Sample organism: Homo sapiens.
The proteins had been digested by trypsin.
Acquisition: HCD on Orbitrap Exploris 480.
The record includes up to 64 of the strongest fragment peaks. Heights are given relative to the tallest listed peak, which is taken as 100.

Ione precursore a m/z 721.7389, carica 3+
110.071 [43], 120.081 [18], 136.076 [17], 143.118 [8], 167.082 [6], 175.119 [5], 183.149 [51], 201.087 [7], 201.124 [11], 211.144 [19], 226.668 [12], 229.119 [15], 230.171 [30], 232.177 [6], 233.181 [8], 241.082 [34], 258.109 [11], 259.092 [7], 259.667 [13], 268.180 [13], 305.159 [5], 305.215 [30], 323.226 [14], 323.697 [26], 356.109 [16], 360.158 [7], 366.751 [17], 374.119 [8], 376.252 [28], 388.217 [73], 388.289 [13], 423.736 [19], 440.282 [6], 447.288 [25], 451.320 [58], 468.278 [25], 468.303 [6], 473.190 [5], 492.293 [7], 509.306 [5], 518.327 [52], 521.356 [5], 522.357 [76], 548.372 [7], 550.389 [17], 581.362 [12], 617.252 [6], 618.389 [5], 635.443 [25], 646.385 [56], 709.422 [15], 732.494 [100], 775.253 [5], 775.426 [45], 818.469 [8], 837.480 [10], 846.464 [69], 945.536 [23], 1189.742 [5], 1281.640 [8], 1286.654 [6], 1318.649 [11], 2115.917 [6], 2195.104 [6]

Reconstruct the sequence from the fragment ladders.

Precursor m/z = 721.7389, charge = 3+, neutral mass = 2162.195 Da.

y series, reading in from the C-terminus, initial value water plus a proton (19.018):
y1 451.320: +432.302 = K(+304.21)
y2 522.357: +71.037 = A
y3 635.443: +113.086 = L/I
y4 732.494: +97.051 = P
Spacing between the final y ion and MH+: 1430.71 = residues left unassigned

b series from the N-terminal end, starting value H+ (1.007):
b1 376.252: +375.245 = A with the terminal +304.21
b2 447.288: +71.036 = A
b3 518.327: +71.039 = A
b4 646.385: +128.058 = Q
b5 775.426: +129.041 = E
b6 846.464: +71.038 = A
b7 945.536: +99.072 = V
b 1318.649: +373.113 = residues left unassigned

Between the cleavages of b 1318.649 and y 732.494, by the precursor mass: 113.07 = L/I

Together the steps give [TMTpro]-AAAQEAV[373.113]LPLAK[TMTpro], with each open stretch written as its mass. L = Leu or Ile.

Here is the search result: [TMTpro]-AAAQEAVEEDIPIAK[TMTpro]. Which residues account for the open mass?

EED accounts for the 373.113 gap (calc. 373.112).
Peptide mass: 2162.208 Da (calculated).

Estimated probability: 99%
Peak labels:
internal-IP-28	183.15
internal-EA	201.09
internal-VE-28	201.12
internal-IP	211.14
internal-VE	229.12
internal-EE-18	241.08
internal-QE	258.11
internal-EE	259.09
tag ion	305.22
internal-EED-18	356.11
y4^2	366.75
internal-EED	374.12
b1	376.25
b2	447.29
y1	451.32
internal-VEED	473.19
b3	518.33
y2	522.36
a4	618.39
y3	635.44
b4	646.39
y4	732.49
b5	775.43
a6	818.47
b6	846.46
b7	945.54
b10	1318.65